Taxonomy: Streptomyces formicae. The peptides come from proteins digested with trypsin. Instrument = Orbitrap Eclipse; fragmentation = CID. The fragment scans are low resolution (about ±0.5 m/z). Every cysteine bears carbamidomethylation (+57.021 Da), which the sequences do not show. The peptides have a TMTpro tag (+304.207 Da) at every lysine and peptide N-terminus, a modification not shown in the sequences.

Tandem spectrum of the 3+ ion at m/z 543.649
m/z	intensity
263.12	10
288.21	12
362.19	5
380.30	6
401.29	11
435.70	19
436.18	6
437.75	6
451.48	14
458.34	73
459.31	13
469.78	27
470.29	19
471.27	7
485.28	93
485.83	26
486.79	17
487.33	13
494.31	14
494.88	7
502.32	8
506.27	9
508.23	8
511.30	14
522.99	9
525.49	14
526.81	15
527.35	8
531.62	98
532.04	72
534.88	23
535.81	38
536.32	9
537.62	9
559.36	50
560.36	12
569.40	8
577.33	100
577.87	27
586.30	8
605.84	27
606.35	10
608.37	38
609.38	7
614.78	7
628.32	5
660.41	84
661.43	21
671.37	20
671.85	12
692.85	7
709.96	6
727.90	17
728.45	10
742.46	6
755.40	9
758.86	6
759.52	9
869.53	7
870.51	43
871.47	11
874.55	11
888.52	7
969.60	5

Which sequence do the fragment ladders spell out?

With a charge of 3+, the precursor at m/z 543.649 amounts to 1627.925 Da as a neutral molecule.

Start at 19.018 (water plus a proton) and follow the y series from the C-terminus:
y2 288.21: +269.19 = a gap (could be L/I + R, in either order)
y3 401.29: +113.08 = L/I
y4 458.34: +57.05 = G
y5 559.36: +101.02 = T
y6 660.41: +101.05 = T
y7 759.52: +99.11 = V
y8 874.55: +115.03 = D
Intact peptide (MH+) less the final y ion: 754.38 = a stretch that the mass alone does not identify

Reading from the N-terminal end, the b series starts at a proton (1.007):
b1 362.19: +361.18 = G with the terminal +304.21
b3 608.37: +246.18 = a gap (could be D + M, or F + V, or M(+15.99) + V, in either order)
b4 755.40: +147.03 = F
b5 870.51: +115.11 = D
b6 969.60: +99.09 = V

These steps get as far as G[246.18 Da]FDVTTGL[269.19 Da], leaving the gaps open. L is written for L/I.

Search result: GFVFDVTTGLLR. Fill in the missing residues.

FV weighs 246.137, for the gap of 246.18.
LR weighs 269.185, for the gap of 269.19.
The peptide's calculated mass is 1627.926 Da.

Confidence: 99%
Marked peaks: {"y2+": 288.21, "b1+": 362.19, "y7++": 380.30, "y3+": 401.29, "y8++": 437.75, "y4+": 458.34, "y4+ iso1": 459.31, "b6++": 485.28, "y9-H2O++": 502.32, "y9++": 511.30, "b7-H2O++": 526.81, "b7++": 535.81, "precursor-H2O+++": 537.62, "y5+": 559.36, "y5+ iso1": 560.36, "b8-H2O++": 577.33, "b8++": 586.30, "b9-H2O++": 605.84, "b3+": 608.37, "b3+ iso1": 609.38, "b9++": 614.78, "y6+": 660.41, "y6+ iso1": 661.43, "b10++": 671.37, "b11++": 727.90, "y7-NH3+": 742.46, "b4+": 755.40, "y7+": 759.52, "b5+": 870.51, "b5+ iso1": 871.47, "y8+": 874.55, "b6+": 969.60}